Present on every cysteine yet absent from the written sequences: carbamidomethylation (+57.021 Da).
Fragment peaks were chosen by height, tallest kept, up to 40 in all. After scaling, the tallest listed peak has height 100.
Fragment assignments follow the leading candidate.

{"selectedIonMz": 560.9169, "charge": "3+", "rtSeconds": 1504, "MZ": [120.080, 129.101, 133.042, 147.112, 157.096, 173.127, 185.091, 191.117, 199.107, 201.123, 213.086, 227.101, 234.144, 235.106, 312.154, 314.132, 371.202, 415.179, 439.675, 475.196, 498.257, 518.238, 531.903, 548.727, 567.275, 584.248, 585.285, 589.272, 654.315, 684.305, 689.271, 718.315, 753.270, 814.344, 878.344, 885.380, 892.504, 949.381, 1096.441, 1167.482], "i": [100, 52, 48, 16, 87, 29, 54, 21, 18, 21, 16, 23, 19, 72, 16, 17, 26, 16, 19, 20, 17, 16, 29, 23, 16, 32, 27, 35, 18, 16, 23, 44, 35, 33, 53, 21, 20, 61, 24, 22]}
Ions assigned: 147.112 y1+ +K | 234.144 y2+ +S | 371.202 y3+ +H | 518.238 y4+ +M[+15.9949] | 589.272 y5+ +A | 718.315 y6+ +E | 878.344 y7+ +C | 439.675 y7++ | 949.381 y8+ +A | 475.196 y8++ | 1096.441 y9+ +F | 548.727 y9++ | 1167.482 y10+ +A | 584.248 y10++ | 684.305 y12++ +TV | 531.903 y14+++ +PE | 185.091 b2+ +SP | 314.132 b3+ +E | 415.179 b4+ +T | 585.285 b6+ +VA | 129.101 y1-H2O+ | 654.315 y6-CH4SO+ | 814.344 y7-CH4SO+ | 885.380 y8-CH4SO+ | 567.275 b6-H2O+ | 157.096 a2+ | 173.127 int(TV-CO) | 199.107 int(PE-CO) | 201.123 int(TV) | 227.101 int(PE) | 498.257 int(PETVA) | 120.080 F immonium | 133.042 C(cam) immonium
Top candidate: SPETVAFACEAM[+15.9949]HSK
Assignment confidence: high
Mods: oxidation on M12; Elemental formula: C70H109N19O25S2; Monoisotopic mass: 1679.7283 Da; Backbone bonds with an ion: 14 of 14; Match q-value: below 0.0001; Source protein: Fatty acid synthase (fasn-1, P91871); Order not fixed by the main ion series: none

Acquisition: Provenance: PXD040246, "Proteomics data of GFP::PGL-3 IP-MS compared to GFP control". The material is from Caenorhabditis elegans. The sample: material: embryos; treatment: heat stress (26 °C); extract: GFP-Trap immunoprecipitation. Enzyme: trypsin. Precursors were fragmented using HCD; instrument: Orbitrap Exploris 480.